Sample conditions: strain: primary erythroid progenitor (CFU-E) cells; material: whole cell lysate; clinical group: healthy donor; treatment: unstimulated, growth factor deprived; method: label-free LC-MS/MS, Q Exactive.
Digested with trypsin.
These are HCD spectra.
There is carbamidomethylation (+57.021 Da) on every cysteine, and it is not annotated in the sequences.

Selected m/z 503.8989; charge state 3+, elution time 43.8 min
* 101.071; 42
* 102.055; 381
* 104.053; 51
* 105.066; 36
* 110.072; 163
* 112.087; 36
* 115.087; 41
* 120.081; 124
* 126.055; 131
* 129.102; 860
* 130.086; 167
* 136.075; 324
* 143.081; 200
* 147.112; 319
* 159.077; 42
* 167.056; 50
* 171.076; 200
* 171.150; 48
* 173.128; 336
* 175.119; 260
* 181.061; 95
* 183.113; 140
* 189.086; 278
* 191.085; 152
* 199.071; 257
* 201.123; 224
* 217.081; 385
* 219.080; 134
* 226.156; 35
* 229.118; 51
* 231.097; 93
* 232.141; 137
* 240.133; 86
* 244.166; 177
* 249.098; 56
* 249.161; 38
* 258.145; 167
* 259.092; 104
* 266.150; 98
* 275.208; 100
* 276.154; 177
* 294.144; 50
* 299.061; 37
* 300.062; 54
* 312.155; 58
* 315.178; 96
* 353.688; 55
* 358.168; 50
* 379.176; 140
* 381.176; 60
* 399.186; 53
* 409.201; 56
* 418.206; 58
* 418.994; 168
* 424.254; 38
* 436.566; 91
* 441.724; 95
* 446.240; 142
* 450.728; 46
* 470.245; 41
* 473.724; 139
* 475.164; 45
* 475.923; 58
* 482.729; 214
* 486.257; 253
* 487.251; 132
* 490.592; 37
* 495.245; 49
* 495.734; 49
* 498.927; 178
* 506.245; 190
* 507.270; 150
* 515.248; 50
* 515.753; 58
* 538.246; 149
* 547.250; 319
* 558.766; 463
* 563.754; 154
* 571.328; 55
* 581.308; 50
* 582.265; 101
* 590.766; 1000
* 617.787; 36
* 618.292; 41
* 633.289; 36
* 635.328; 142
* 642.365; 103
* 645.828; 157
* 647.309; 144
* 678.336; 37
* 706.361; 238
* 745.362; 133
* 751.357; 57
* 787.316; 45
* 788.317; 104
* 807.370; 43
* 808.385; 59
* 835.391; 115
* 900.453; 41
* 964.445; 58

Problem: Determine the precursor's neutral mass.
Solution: A neutral mass of 1508.675 Da follows from (m/z − 1.00728) × 3.

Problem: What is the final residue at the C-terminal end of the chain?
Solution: Residue: arginine (R).

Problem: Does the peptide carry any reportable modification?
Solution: Yep: oxidation on M11.

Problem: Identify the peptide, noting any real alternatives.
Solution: ESLSEEEAQKM(+15.99)GR
Reliability: 99%

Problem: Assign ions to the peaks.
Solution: imm Q (101.071), a1 (102.055), imm M (104.053), imm R-NH3 (112.087), y1 (175.119), a2 (189.086), b2-H2O (199.071), b2 (217.081), y2 (232.141), b3-H2O (312.155), y3-CH4SO (315.178), y6(2+) (353.688), y3 (379.176), b4-H2O (399.186), y7-H2O(2+) (409.201), y7(2+) (418.206), y8-CH4SO(2+) (450.728), y8-H2O(2+) (473.724), int. SEEE (475.164), y8(2+) (482.729), y4 (507.270), y9-CH4SO(2+) (515.248), y9-CH4SO(2+) isotope (515.753), y9-H2O(2+) (538.246), y9(2+) (547.250), y10-CH4SO(2+) (558.766), y5-CH4SO (571.328), y10(2+) (590.766), y5 (635.328), y6-CH4SO (642.365), y11(2+) (647.309), y6 (706.361), y8-CH4SO (900.453), y8 (964.445)

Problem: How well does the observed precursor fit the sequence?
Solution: Expected m/z 503.8998; deviation -1.9 ppm.

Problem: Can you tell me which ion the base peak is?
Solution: m/z 590.766: y10(2+), the last 10 residues (SEEEAQKMGR), charge 2+.